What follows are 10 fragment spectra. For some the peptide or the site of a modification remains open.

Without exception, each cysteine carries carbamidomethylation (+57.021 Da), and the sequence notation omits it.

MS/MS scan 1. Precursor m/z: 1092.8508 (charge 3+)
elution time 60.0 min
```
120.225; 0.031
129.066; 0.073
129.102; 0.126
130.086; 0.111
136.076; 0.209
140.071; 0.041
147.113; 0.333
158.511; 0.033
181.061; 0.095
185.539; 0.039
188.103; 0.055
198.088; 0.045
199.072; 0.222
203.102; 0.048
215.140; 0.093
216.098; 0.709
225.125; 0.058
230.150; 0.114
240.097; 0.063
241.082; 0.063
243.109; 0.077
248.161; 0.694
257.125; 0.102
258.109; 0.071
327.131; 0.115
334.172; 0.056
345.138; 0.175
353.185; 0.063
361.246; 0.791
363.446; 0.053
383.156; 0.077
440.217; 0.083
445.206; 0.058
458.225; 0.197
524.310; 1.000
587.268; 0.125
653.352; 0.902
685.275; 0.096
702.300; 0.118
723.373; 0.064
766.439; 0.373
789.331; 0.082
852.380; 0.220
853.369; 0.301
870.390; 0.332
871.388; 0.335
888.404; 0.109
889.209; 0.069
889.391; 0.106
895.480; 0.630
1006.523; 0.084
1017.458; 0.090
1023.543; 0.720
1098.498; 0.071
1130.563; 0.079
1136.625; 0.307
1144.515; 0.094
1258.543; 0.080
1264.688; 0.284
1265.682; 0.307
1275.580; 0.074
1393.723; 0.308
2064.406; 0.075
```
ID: NTELEDSVQQMYTTNQEQLQEIEYLTK via the M+1 peak (probable)
Peak identities: 129.102 -> y1-H2O, 130.086 -> y1-NH3, 136.076 -> immonium Y, 147.113 -> y1, 188.103 -> a2, 198.088 -> b2-H2O, 199.072 -> b2-NH3, 203.102 -> internal TT, 215.140 -> internal LT, 216.098 -> b2, 230.150 -> y2-H2O, 240.097 -> internal QE-H2O, 243.109 -> internal NQ, 248.161 -> y2, 257.125 -> internal QQ, 258.109 -> internal QE, 327.131 -> b3-H2O, 345.138 -> b3, 361.246 -> y3, 440.217 -> b4-H2O, 445.206 -> internal TTNQ, 458.225 -> b4, 524.310 -> y4, 587.268 -> b5, 653.352 -> y5, 685.275 -> b6-NH3, 702.300 -> b6, 766.439 -> y6, 789.331 -> b7, 870.390 -> b8-H2O, 871.388 -> b8-H2O isotope, 888.404 -> b8, 895.480 -> y7, 1006.523 -> y8-NH3, 1023.543 -> y8, 1130.563 -> y18 2+, 1136.625 -> y9, 1144.515 -> b10, 1258.543 -> b11-NH3, 1264.688 -> y10, 1265.682 -> y10 isotope, 1393.723 -> y11

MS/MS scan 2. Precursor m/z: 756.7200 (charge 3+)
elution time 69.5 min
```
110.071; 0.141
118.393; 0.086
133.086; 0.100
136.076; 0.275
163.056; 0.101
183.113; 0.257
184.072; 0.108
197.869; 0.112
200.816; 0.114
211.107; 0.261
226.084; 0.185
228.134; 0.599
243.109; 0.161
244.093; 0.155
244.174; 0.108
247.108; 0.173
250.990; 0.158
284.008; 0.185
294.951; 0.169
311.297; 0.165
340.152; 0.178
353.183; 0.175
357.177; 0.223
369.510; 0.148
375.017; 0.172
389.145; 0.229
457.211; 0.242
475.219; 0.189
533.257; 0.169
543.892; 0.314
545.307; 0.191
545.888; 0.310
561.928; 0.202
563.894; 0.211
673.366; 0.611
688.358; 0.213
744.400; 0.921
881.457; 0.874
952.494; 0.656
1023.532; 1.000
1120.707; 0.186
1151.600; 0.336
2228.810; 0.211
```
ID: LNEYNQLQLQAAHAQEQIR via the M+1 peak (favoured)
Peak identities: 110.071 -> immonium H, 136.076 -> immonium Y, 211.107 -> b2-NH3, 226.084 -> internal NE-H2O, 228.134 -> b2, 243.109 -> internal NQ, 244.093 -> internal NE, 340.152 -> b3-NH3, 357.177 -> b3, 545.307 -> y4, 673.366 -> y5, 688.358 -> y12-NH3 2+, 744.400 -> y6, 881.457 -> y7, 952.494 -> y8, 1023.532 -> y9, 1151.600 -> y10

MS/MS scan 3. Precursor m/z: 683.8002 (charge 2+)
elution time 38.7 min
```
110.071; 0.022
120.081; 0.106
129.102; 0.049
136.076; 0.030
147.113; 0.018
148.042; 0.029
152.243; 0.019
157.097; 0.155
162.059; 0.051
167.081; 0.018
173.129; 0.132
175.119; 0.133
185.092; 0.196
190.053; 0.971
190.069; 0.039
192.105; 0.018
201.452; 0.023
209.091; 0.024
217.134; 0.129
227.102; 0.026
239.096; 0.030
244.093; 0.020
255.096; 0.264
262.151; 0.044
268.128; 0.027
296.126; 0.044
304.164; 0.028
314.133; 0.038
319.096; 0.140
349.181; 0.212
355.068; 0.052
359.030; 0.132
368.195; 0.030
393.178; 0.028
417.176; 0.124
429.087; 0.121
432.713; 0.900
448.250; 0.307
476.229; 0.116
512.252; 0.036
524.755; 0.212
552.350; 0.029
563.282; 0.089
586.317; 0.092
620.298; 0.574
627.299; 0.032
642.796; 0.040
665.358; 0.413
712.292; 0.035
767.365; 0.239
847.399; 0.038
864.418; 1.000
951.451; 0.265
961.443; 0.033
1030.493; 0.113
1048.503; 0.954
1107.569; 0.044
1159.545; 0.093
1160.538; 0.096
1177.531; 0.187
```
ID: (ac)-M(ox)EPSPFGDVSSR (secure)
Peak identities: 120.081 -> immonium F, 157.097 -> internal PS-CO, 162.059 -> a1, 167.081 -> internal PS-H2O, 175.119 -> y1, 185.092 -> internal PS, 190.053 -> b1, 209.091 -> internal EP-H2O, 227.102 -> internal EP, 255.096 -> b2-CH4SO, 262.151 -> y2, 296.126 -> internal EPS-H2O, 314.133 -> internal EPS, 319.096 -> b2, 349.181 -> y3, 417.176 -> internal PFGD, 432.713 -> y8 2+, 448.250 -> y4, 476.229 -> y9 2+, 524.755 -> y10 2+, 563.282 -> y5, 620.298 -> y6, 767.365 -> y7, 847.399 -> y8-NH3, 864.418 -> y8, 951.451 -> y9, 1030.493 -> y10-H2O, 1048.503 -> y10, 1159.545 -> y11-H2O

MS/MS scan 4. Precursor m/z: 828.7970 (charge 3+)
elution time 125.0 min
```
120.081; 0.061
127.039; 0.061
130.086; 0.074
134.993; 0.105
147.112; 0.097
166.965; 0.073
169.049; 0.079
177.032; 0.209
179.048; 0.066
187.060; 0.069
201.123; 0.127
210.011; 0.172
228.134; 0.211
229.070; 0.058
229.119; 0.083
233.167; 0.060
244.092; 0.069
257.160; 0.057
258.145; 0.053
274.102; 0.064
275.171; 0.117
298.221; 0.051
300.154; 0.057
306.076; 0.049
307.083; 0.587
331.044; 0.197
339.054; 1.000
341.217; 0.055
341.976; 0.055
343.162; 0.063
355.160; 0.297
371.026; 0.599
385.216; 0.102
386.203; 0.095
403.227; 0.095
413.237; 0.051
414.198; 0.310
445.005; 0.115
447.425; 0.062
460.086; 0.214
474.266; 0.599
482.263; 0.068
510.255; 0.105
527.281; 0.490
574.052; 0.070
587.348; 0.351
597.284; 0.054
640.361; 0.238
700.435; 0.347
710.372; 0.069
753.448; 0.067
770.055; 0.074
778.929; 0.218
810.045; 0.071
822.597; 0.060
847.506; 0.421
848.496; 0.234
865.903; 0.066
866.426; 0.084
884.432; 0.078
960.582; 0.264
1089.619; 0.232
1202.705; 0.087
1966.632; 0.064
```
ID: ADLNIILSSPEQLELFLLAQQK via the M+1 peak (probable)
Peak identities: 120.081 -> immonium F, 130.086 -> y1-NH3, 147.112 -> y1, 201.123 -> internal LS, 228.134 -> internal LN, 229.119 -> internal DL, 257.160 -> y2-H2O, 258.145 -> y2-NH3, 275.171 -> y2, 300.154 -> b3, 341.217 -> internal LNI, 343.162 -> internal DLN, 355.160 -> internal PEQ, 385.216 -> y3-H2O, 386.203 -> y3-NH3, 403.227 -> y3, 414.198 -> b4, 474.266 -> y4, 510.255 -> b5-NH3, 527.281 -> b5, 587.348 -> y5, 597.284 -> internal PEQLE, 640.361 -> b6, 700.435 -> y6, 710.372 -> internal PEQLEL, 753.448 -> b7, 778.929 -> y13 2+, 847.506 -> y7, 960.582 -> y8, 1089.619 -> y9, 1202.705 -> y10

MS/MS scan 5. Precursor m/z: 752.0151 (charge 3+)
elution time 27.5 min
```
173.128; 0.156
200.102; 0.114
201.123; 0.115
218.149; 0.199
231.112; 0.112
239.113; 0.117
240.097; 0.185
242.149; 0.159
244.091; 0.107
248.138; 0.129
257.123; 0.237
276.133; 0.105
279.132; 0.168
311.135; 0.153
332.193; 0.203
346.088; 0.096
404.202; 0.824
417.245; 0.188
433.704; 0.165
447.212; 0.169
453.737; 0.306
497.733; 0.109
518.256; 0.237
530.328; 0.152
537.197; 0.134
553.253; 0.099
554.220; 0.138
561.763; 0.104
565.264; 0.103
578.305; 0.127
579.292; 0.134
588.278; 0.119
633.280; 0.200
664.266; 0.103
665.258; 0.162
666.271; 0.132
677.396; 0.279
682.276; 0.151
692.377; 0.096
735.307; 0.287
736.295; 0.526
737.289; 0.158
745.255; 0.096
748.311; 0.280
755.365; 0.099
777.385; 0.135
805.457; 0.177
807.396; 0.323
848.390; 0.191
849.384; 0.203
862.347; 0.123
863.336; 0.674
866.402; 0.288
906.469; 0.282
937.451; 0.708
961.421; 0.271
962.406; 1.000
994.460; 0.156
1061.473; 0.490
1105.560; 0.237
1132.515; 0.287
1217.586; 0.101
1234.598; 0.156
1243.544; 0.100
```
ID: QFYDQALQQAVVDDDAN(deam)NAK (probable); or QFYDQALQQAVVDDDANN(deam)AK (outside chance)
Peak identities under the best match: 200.102 -> internal QA, 201.123 -> y2-NH3, 218.149 -> y2, 242.149 -> internal LQ, 244.091 -> internal DQ, 248.138 -> a2, 257.123 -> internal QQ, 276.133 -> b2, 332.193 -> y3, 346.088 -> internal DDD, 518.256 -> y5, 537.197 -> b4-NH3, 554.220 -> b4, 633.280 -> y6, 664.266 -> b5-H2O, 665.258 -> b5-NH3, 682.276 -> b5, 735.307 -> b6-H2O, 736.295 -> b6-NH3, 748.311 -> y7, 848.390 -> b7-H2O, 849.384 -> b7-NH3, 863.336 -> y8, 866.402 -> b7, 962.406 -> y9, 994.460 -> b8, 1061.473 -> y10, 1132.515 -> y11, 1243.544 -> y12-NH3

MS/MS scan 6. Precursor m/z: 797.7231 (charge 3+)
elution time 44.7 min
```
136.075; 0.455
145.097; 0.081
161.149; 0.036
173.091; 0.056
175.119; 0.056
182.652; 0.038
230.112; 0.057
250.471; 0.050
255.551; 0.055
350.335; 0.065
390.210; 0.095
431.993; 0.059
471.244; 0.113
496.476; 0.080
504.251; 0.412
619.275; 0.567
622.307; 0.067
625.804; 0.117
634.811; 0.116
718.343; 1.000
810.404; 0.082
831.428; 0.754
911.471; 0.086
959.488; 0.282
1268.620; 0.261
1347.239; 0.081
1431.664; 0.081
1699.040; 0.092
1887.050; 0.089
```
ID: TATQTGHTLLEDYQIVDNSQR via the M+1 peak (probable)
Peak identities: 136.075 -> immonium Y, 145.097 -> a2, 173.091 -> b2, 175.119 -> y1, 230.112 -> internal TQ, 390.210 -> y3, 471.244 -> y8-H2O 2+, 504.251 -> y4, 619.275 -> y5, 625.804 -> b12-H2O 2+, 634.811 -> b12 2+, 718.343 -> y6, 831.428 -> y7, 911.471 -> b9, 959.488 -> y8, 1268.620 -> b12, 1431.664 -> b13

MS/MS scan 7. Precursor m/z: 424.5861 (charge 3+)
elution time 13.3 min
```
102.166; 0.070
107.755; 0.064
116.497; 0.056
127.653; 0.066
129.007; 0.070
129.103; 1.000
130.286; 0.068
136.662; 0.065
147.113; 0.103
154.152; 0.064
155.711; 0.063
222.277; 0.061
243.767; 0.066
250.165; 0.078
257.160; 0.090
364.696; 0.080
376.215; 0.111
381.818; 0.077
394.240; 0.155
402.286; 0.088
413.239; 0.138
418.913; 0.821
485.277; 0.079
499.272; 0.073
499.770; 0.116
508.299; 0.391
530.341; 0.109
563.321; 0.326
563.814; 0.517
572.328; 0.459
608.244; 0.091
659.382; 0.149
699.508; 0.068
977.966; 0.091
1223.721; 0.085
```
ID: KQLDKEQVRK (probable)
Peak identities: 129.103 -> y1-H2O, 147.113 -> y1, 257.160 -> b2, 394.240 -> y6 2+, 402.286 -> y3, 418.913 -> p-NH3 3+, 485.277 -> b4, 508.299 -> y8 2+, 530.341 -> y4, 563.321 -> b9 2+, 563.814 -> y9-NH3 2+, 572.328 -> y9 2+, 659.382 -> y5

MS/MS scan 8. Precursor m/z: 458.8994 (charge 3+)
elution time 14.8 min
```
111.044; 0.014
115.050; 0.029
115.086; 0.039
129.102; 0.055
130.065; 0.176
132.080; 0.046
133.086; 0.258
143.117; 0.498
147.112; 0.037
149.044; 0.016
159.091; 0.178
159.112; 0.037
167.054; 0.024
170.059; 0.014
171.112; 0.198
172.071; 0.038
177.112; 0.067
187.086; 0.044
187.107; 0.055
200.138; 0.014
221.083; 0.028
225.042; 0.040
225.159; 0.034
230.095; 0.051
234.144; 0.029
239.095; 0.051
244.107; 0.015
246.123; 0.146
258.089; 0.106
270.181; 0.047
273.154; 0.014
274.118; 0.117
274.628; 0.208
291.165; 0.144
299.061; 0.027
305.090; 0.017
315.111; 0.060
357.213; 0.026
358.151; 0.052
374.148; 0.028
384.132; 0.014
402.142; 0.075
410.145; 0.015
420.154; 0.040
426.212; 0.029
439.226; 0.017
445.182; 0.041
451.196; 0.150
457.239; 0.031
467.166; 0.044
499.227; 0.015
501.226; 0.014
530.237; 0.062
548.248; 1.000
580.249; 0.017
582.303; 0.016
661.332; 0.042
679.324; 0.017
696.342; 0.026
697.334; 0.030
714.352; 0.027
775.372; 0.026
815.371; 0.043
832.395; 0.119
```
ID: GLVSWGNIPCGSK (secure)
Peak identities: 129.102 -> y1-H2O, 143.117 -> a2, 147.112 -> y1, 159.091 -> immonium W, 159.112 -> internal VS-CO, 171.112 -> b2, 172.071 -> internal GN, 187.107 -> internal VS, 230.095 -> internal PC-CO, 234.144 -> y2, 244.107 -> internal WG, 246.123 -> internal SW-CO, 258.089 -> internal PC, 270.181 -> b3, 273.154 -> y3-H2O, 274.118 -> internal SW, 274.628 -> y5 2+, 291.165 -> y3, 305.090 -> internal CGS, 315.111 -> internal PCG, 357.213 -> b4, 358.151 -> internal WGN, 402.142 -> internal PCGS, 445.182 -> internal SWGN, 451.196 -> y4, 501.226 -> y9-NH3 2+, 530.237 -> y5-H2O, 548.248 -> y5, 582.303 -> b6-H2O, 661.332 -> y6, 696.342 -> b7-H2O, 697.334 -> b7-NH3, 714.352 -> b7, 775.372 -> y7, 815.371 -> y8-NH3, 832.395 -> y8

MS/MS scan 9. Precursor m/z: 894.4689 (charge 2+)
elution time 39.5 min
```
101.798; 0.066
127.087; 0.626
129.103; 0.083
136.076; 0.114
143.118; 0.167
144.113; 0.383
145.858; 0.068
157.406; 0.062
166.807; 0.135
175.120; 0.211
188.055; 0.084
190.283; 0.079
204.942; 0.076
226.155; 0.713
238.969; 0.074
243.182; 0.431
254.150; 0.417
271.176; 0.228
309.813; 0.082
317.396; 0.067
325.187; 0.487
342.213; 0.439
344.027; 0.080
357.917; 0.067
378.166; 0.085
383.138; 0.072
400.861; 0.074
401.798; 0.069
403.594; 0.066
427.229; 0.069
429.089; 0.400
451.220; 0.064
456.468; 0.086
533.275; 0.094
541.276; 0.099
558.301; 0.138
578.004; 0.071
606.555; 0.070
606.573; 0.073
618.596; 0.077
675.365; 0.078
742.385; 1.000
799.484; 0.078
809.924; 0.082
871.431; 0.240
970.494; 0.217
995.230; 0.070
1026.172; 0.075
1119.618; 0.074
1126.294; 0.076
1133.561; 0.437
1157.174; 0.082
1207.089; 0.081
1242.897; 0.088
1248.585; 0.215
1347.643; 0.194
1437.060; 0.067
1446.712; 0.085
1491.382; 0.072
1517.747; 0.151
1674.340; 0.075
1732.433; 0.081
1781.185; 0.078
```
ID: (carb)-KVAVVDYVEPSPQGTR (secure)
Peak identities: 136.076 -> immonium Y, 144.113 -> a1, 175.120 -> y1, 243.182 -> a2, 254.150 -> b2-NH3, 271.176 -> b2, 325.187 -> b3-NH3, 342.213 -> b3, 378.166 -> internal VDY, 541.276 -> y5-NH3, 558.301 -> y5, 742.385 -> y7, 871.431 -> y8, 970.494 -> y9, 1133.561 -> y10, 1248.585 -> y11, 1347.643 -> y12, 1446.712 -> y13, 1517.747 -> y14

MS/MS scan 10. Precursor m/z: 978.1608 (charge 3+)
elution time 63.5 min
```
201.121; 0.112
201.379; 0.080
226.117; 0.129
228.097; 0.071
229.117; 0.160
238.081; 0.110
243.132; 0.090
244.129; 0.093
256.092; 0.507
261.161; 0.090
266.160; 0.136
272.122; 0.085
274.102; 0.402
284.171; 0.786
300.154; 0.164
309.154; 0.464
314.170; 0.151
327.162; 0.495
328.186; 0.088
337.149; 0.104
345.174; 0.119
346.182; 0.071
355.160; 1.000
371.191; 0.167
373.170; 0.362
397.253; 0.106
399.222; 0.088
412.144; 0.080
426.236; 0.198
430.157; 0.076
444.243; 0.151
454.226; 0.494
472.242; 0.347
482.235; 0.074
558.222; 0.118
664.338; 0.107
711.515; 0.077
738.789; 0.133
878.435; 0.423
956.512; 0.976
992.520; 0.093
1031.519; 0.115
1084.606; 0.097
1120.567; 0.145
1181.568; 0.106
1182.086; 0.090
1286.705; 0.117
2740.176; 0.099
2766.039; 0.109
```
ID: EGSVVVDLAAEAGGNFETTKPGELYIHK via the M+1 peak (probable)
Peak identities: 201.121 -> internal DL-CO, 226.117 -> internal GSV-H2O, 229.117 -> internal DL, 243.132 -> internal EL, 244.129 -> internal GSV, 256.092 -> b3-H2O, 266.160 -> y2-H2O, 272.122 -> internal AAE, 274.102 -> b3, 284.171 -> y2, 300.154 -> internal DLA, 314.170 -> internal VVD, 328.186 -> internal VDL, 345.174 -> a4, 355.160 -> b4-H2O, 371.191 -> internal DLAA, 373.170 -> b4, 397.253 -> y3, 399.222 -> internal VDLA, 444.243 -> a5, 454.226 -> b5-H2O, 472.242 -> b5, 956.512 -> y8, 1031.519 -> y19 2+, 1084.606 -> y9, 1286.705 -> y11

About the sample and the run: Source species: Homo sapiens. Proteolysis was carried out with trypsin. MS/MS fragmentation: HCD.